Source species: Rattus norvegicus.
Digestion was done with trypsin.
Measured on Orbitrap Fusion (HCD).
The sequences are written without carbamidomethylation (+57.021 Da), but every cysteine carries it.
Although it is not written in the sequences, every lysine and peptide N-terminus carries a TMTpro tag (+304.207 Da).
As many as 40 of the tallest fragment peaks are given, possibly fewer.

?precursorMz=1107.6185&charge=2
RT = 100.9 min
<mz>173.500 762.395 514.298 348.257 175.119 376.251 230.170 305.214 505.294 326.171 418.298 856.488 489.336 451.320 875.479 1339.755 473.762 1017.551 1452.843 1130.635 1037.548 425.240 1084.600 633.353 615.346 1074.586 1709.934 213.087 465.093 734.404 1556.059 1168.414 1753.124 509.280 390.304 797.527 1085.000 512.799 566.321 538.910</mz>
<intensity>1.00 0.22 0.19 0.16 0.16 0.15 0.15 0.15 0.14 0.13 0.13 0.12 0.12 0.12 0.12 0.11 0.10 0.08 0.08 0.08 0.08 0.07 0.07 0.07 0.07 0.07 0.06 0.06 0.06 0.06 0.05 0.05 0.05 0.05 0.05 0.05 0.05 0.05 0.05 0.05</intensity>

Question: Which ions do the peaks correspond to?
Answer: 175.119: y1 +R | 514.298: y4 +PIE | 615.346: y5 +T | 856.488: y7 +QL | 1084.600: y9 +VE | 1339.755: y12 +AAL | 1452.843: y13 +I | 1709.934: y15 +QE | 376.251: b1 +A | 505.294: b2 +E | 633.353: b3 +Q | 762.395: b4 +E | 875.479: b5 +I | 1017.551: b7 +AA | 1130.635: b8 +L | 348.257: a1 | 734.404: a4 | 305.214: cleaved tag

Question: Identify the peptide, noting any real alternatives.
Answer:
#1 AEQEIAALVEQLTPIER	99%

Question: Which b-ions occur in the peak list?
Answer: b1, b2, b3, b4, b5, b7 and b8.

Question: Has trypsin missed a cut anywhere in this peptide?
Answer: None present.

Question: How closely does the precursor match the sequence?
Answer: Calculated m/z 1107.6187 implies an error of -0.2 ppm.

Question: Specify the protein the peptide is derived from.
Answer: Snf2-related CREBBP activator protein (Srcap, A0A8I5ZYJ1), residues 2291 to 2307 (shared; other genes: 1).